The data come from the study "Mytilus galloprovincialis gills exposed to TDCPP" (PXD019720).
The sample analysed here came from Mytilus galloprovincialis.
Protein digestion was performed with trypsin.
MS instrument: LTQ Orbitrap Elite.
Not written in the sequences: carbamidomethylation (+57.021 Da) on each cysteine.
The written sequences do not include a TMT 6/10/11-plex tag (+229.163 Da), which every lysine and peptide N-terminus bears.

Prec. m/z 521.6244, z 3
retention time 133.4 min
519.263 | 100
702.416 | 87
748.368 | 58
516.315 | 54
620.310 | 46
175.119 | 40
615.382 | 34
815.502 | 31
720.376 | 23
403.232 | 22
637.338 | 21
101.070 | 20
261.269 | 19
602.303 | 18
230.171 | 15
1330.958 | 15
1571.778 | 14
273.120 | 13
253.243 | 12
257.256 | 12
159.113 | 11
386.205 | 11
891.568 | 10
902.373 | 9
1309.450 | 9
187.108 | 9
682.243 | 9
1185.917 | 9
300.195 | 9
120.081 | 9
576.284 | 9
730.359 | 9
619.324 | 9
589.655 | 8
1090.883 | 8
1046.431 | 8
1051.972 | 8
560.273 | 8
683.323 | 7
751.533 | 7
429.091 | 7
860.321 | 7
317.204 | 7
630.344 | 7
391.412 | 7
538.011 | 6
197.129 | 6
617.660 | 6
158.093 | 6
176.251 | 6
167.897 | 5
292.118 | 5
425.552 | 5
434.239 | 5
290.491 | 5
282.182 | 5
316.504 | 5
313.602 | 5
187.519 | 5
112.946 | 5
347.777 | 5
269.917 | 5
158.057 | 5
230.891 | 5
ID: SSDTQLSVLLDR, 99%
PTMs: only the fixed ones
Calculated monoisotopic mass: 1561.8514 Da
Share of listed intensity explained: 65%
Bond coverage: 9 of 11
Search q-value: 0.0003
From protein: Rootletin (MGAL_10B030738, A0A8B6DTX0)
Species: Mytilus galloprovincialis
Residues whose order the peaks leave open: S2-D3, L10-D11
Explained peaks:
519.263 | 100 = b3
702.416 | 87 = y6
748.368 | 58 = b5
516.315 | 54 = y4
620.310 | 46 = b4
175.119 | 40 = y1
615.382 | 34 = y5
815.502 | 31 = y7
720.376 | 23 = a5
403.232 | 22 = y3
637.338 | 21 = ?
101.070 | 20 = imm Q
261.269 | 19 = ?
602.303 | 18 = b4-H2O
230.171 | 15 = tag ion
1330.958 | 15 = ?
1571.778 | 14 = ?
273.120 | 13 = y2-NH3
253.243 | 12 = ?
257.256 | 12 = ?
159.113 | 11 = int. SV-CO
386.205 | 11 = y3-NH3
891.568 | 10 = ?
902.373 | 9 = ?
1309.450 | 9 = ?
187.108 | 9 = int. SV
682.243 | 9 = ?
1185.917 | 9 = ?
300.195 | 9 = int. LSV
120.081 | 9 = ?
576.284 | 9 = ?
730.359 | 9 = b5-H2O
619.324 | 9 = ?
589.655 | 8 = ?
1090.883 | 8 = ?
1046.431 | 8 = ?
1051.972 | 8 = ?
560.273 | 8 = ?
683.323 | 7 = ?
751.533 | 7 = ?
429.091 | 7 = ?
860.321 | 7 = ?
317.204 | 7 = b1
630.344 | 7 = ?
391.412 | 7 = ?
538.011 | 6 = ?
197.129 | 6 = ?
617.660 | 6 = ?
158.093 | 6 = y1-NH3
176.251 | 6 = ?
167.897 | 5 = ?
292.118 | 5 = ?
425.552 | 5 = ?
434.239 | 5 = ?
290.491 | 5 = ?
282.182 | 5 = int. LSV-H2O
316.504 | 5 = ?
313.602 | 5 = ?
187.519 | 5 = ?
112.946 | 5 = ?
347.777 | 5 = ?
269.917 | 5 = ?
158.057 | 5 = ?
230.891 | 5 = ?